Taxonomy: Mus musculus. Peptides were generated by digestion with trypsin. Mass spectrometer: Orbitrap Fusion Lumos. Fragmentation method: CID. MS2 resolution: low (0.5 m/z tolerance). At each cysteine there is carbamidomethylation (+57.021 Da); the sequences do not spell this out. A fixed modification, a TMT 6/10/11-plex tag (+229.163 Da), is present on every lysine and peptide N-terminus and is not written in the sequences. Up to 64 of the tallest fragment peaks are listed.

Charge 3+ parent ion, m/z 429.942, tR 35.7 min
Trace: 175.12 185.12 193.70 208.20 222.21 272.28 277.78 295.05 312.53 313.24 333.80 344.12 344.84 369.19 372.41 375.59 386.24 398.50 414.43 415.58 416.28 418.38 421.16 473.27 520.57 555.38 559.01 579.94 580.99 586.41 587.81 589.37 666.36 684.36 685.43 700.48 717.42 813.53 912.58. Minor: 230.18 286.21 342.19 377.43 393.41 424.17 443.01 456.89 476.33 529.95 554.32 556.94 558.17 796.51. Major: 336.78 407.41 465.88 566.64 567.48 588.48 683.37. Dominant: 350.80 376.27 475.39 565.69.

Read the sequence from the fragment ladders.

The precursor sits at m/z 429.942 with charge 3+, so the neutral mass is 1286.804 Da.

Starting from water plus a proton (19.018), the y series reads from the C-terminus:
y1 376.27: +357.25 = K(+229.16)
y2 475.39: +99.12 = V
y3 588.48: +113.09 = L/I
y4 717.42: +128.94 = E
The gap from the last y ion to the whole peptide (MH+) is 570.39, which corresponds to a gap that this step does not resolve

b ladder as read from the N-terminus, with a proton (1.007) as the base:
b1 386.24: +385.23 = R with the terminal +229.16
b 813.53: +427.29 = a gap that this step does not resolve
b 912.58: +99.05 = V
Subtract the last b ion from the whole peptide (MH+, less water): 357.22 = K(+229.16)

The complement of y 717.42 lies 185.16 from b 386.24: perhaps A + N, or G + Q (order unknown)

That gives R(185.16 Da)ELVK; these steps do not settle the rest. L = Leu or Ile.

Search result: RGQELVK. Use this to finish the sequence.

Gap 185.16 -> GQ (185.080)
Peptide mass: 1286.808 Da (calculated).

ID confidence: 0.99
Marked peaks: 350.80 is b4 2+; 475.39 is y2; 376.27 is y1; 588.48 is y3; 407.41 is b5 2+; 683.37 is b4-NH3; 424.17 is precursor-H2O 3+; 456.89 is b6 2+; 554.32 is b3-NH3; 476.33 is y2 M+1; 377.43 is y1 M+1; 589.37 is y3 M+1; 684.36 is b4-NH3 M+1; 717.42 is y4; 912.58 is b6; 813.53 is b5; 386.24 is b1; 555.38 is b3-NH3 M+1